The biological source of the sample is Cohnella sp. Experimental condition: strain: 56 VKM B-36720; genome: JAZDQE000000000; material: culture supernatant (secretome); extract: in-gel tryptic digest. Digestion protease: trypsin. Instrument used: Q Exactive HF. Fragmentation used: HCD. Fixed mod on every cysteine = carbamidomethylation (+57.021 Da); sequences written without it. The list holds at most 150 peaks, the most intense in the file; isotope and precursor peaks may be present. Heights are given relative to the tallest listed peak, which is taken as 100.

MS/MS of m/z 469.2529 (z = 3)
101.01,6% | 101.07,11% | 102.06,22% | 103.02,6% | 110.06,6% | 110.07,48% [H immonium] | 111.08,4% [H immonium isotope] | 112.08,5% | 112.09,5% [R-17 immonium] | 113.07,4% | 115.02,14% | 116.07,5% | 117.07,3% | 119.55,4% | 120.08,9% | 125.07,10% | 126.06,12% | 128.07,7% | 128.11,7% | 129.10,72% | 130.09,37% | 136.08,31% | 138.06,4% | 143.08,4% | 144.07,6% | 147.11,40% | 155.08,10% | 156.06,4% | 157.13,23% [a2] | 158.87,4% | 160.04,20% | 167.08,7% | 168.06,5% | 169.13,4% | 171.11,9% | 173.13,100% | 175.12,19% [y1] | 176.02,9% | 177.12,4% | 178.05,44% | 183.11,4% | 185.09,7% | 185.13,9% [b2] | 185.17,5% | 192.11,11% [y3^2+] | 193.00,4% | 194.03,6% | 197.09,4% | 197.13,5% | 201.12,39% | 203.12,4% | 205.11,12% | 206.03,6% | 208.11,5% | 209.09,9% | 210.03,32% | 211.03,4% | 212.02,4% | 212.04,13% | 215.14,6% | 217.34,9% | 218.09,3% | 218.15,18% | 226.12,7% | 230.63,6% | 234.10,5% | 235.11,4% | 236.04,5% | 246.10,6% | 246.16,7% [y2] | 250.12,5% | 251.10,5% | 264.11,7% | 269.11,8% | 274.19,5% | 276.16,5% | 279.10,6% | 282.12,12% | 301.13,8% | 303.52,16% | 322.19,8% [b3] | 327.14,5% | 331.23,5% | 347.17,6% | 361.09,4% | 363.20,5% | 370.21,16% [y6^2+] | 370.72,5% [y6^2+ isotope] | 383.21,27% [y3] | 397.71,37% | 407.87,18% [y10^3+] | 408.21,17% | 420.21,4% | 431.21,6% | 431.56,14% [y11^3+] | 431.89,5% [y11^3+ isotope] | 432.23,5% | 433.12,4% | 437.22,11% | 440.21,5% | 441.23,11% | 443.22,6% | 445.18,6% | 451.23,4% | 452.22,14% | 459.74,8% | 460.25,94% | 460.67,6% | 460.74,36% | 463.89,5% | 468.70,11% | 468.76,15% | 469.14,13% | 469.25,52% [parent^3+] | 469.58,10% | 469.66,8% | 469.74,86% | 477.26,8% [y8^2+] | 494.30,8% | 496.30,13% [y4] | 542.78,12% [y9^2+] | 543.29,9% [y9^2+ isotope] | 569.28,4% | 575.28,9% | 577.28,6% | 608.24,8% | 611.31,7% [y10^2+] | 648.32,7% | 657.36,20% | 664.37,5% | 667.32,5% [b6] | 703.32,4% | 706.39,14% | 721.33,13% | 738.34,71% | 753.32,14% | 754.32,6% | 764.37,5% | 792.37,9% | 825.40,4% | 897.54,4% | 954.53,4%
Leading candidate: LAHMVDDKIHAR (high)
Mods: none | Formula: C60H100N20O17S | Matched intensity: 18% | Order taken from the database: V5-D6, D7-K8